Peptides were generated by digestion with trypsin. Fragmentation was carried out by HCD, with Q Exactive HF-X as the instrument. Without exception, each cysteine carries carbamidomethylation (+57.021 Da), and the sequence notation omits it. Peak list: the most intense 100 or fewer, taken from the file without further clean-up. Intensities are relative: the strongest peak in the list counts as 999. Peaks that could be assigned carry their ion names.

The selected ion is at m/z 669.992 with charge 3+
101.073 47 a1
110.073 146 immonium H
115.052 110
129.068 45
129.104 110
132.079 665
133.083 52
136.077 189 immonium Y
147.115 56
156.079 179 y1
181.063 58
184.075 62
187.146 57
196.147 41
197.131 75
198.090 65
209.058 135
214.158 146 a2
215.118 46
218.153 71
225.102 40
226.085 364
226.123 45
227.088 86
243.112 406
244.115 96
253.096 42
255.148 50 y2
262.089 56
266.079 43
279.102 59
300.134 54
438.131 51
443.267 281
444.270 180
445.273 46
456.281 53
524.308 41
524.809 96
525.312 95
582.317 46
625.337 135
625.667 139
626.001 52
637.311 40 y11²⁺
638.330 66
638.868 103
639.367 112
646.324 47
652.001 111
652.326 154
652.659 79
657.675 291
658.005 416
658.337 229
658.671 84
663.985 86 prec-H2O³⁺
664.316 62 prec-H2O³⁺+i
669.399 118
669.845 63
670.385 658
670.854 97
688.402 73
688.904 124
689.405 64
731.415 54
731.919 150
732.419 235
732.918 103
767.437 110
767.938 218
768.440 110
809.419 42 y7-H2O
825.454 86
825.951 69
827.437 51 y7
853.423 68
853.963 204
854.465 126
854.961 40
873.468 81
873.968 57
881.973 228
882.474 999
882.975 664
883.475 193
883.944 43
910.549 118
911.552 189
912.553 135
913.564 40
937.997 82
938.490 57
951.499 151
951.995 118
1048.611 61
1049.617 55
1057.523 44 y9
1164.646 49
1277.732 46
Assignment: QIYDSQSETETDVKEVH
Est. probability: 90%
Modified residues: none
Molecular formula: C84H130N22O35
Backbone bonds with an ion: 5 of 16
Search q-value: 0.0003